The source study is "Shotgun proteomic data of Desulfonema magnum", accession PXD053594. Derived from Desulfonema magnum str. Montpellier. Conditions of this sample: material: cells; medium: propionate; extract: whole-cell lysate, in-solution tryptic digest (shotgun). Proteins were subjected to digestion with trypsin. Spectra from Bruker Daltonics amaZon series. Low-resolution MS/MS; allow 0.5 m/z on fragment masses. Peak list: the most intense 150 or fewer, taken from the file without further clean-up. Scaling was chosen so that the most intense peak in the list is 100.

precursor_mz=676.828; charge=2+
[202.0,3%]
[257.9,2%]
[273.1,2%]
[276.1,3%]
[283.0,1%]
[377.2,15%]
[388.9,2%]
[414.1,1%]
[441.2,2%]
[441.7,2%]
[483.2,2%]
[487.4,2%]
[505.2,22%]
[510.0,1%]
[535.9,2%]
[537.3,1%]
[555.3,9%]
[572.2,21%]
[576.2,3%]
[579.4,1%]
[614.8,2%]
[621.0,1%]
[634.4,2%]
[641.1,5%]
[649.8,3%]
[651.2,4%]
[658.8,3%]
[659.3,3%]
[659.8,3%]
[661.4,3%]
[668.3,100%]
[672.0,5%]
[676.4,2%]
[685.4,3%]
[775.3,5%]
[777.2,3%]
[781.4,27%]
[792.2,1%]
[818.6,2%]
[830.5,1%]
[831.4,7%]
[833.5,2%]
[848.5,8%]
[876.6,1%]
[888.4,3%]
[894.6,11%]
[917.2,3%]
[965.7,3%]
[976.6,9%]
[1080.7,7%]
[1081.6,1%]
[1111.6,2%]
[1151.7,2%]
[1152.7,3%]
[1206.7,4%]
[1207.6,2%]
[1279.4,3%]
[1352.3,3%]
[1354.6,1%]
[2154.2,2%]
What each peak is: 276.1 y2 +EK | 377.2 y3 +T | 505.2 y4 +Q | 781.4 y6 +IY | 894.6 y7 +L | 965.7 y8 +A | 1080.7 y9 +D | 576.2 y10++ +A | 202.0 b2 +NS | 273.1 b3 +A | 572.2 b6 +DAL | 685.4 b7 +I | 848.5 b8 +Y | 976.6 b9 +Q | 1206.7 b11 +TE | 651.2 y5-NH3 | 441.2 b5-H2O | 555.3 b6-NH3 | 831.4 b8-NH3 | 1081.6 y9 isotope | 1207.6 b11 isotope
Top candidate: NSADALIYQTEK (99%)
Molecular formula: C58H93N15O22; Theoretical neutral mass: 1351.6620 Da; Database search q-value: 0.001; Taxon: Desulfonema magnum; Measured neutral mass: 1351.641 Da; Order not fixed by the main ion series: N1-S2